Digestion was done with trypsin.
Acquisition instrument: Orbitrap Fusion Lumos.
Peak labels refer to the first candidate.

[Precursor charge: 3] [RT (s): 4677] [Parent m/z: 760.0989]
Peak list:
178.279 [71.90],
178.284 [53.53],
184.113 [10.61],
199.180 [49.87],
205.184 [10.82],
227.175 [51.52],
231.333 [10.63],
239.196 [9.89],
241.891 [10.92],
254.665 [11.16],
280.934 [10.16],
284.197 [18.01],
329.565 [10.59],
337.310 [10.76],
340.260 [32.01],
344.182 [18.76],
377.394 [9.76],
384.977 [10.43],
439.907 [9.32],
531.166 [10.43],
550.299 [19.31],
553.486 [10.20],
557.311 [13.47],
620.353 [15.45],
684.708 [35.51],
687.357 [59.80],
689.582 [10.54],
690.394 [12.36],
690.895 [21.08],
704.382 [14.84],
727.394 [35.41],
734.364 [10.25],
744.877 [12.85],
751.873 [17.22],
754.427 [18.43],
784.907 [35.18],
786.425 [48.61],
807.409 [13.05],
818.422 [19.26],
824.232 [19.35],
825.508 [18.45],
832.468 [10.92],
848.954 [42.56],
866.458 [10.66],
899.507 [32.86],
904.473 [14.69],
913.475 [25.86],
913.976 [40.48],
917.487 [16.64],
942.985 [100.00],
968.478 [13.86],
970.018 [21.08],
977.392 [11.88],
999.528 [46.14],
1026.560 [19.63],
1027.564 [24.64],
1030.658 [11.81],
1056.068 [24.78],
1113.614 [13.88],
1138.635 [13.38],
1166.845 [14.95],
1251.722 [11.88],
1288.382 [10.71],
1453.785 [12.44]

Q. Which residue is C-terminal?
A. R, that is, arginine.

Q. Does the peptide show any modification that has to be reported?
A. Modifications to report: none.

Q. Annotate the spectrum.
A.
550.299 → y_4
687.357 → y_5 +H
344.182 → y_5^2+
786.425 → y_6 +V
899.507 → y_7 +L
1027.564 → y_8 +Q
1453.785 → y_12
727.394 → y_12^2+
784.907 → y_13^2+ +D
848.954 → y_14^2+ +K
913.475 → y_15^2+ +E
970.018 → y_16^2+ +L
1026.560 → y_17^2+ +L
684.708 → y_17^3+
227.175 → b_2 +LL
340.260 → b_3 +L
825.508 → b_7
1138.635 → b_10 +PTD
1251.722 → b_11 +L
690.394 → b_12^2+ +Q
904.473 → y_15-H2O^2+
199.180 → a_2
754.427 → precursor-NH3^3+
913.976 → y_15^2+ isotope

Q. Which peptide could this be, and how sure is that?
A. LLLLEKDPTDLQLVHDIFR, 99%